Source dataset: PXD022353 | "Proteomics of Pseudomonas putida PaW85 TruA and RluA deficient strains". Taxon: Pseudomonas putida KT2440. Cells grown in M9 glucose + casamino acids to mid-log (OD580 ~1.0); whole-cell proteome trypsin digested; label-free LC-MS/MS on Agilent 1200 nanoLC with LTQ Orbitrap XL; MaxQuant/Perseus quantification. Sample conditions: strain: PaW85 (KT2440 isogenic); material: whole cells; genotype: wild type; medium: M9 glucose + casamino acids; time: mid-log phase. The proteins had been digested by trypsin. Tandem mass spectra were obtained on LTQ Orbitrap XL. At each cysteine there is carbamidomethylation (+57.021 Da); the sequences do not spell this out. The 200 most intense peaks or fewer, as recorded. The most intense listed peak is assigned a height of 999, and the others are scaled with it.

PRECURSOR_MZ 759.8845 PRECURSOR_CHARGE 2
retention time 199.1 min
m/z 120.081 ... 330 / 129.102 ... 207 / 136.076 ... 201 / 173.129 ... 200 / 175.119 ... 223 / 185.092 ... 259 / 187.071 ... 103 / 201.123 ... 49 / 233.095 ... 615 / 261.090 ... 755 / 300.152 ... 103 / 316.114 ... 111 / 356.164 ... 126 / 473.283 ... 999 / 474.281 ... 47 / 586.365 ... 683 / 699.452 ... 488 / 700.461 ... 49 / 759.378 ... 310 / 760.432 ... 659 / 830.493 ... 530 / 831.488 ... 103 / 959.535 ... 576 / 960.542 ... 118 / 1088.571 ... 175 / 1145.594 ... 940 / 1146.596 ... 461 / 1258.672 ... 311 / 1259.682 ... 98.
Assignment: EMLGEEMLIGQLR (99%)
Modified residues: none; Elemental formula: C64H111N17O21S2; Explained intensity: 75%; Bonds covered: 9 of 12; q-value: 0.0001; From protein: Periplasmic chaperone PpiD (PP_2304, Q88KI6); Protein positions: 152-164; Neutral mass: 1517.754 Da; Stretches of unproven order: E1-M2, G10-L12
Peak labels:
ion	m/z
y1	175.119
internal-GE	187.071
a2	233.095
b2	261.090
internal-GEE	316.114
b3-H2O	356.164
y4	473.283
y5	586.365
y6	699.452
y6 isotope	700.461
y7	830.493
y8	959.535
y8 isotope	960.542
y9	1088.571
y10	1145.594
y10 isotope	1146.596
y11	1258.672
y11 isotope	1259.682